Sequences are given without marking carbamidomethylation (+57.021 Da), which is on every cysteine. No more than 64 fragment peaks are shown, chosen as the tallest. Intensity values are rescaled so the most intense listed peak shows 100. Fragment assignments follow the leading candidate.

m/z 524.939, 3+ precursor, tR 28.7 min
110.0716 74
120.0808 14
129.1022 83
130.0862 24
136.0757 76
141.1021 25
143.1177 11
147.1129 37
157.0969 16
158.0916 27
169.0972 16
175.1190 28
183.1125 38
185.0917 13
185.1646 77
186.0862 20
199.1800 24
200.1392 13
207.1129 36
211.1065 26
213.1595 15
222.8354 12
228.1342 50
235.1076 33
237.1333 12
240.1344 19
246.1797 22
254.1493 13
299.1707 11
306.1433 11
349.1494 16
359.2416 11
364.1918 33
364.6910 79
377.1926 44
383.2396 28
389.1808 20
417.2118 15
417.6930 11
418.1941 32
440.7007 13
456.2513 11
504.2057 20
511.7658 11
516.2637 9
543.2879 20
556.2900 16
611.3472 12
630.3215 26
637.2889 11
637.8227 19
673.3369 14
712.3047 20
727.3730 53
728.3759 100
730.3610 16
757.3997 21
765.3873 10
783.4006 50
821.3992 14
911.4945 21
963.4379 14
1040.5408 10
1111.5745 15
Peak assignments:
y(1) 147.1129
y(2) 246.1797
y(3) 383.2396
y(5) 611.3472
y(7) 783.4006
y(8) 911.4945
y(8)++ 456.2513
y(9) 1040.5408
y(10) 1111.5745
y(10)++ 556.2900
y(11)++ 637.8227
y(12)++ 673.3369
y(13)++ 730.3610
b(2) 228.1342
b(3) 299.1707
y(1)-H2O 129.1022
y(1)-NH3 130.0862
y(7)-H2O 765.3873
y(9)-H2O++ 511.7658
b(2)-NH3 211.1065
a(2) 200.1392
int(AYA) 306.1433
int(NAY) 349.1494
imm H 110.0716
imm Y 136.0757
Best candidate: LNAYAEKGDIDHVK, probability 99%
Modified residues: none | Calculated mass: 1571.7944 Da | Share of listed intensity explained: 40% | Backbone bonds with an ion: 11 of 13 | Neutral mass: 1571.795 Da

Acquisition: Derived from Homo sapiens. Fragmentation = HCD.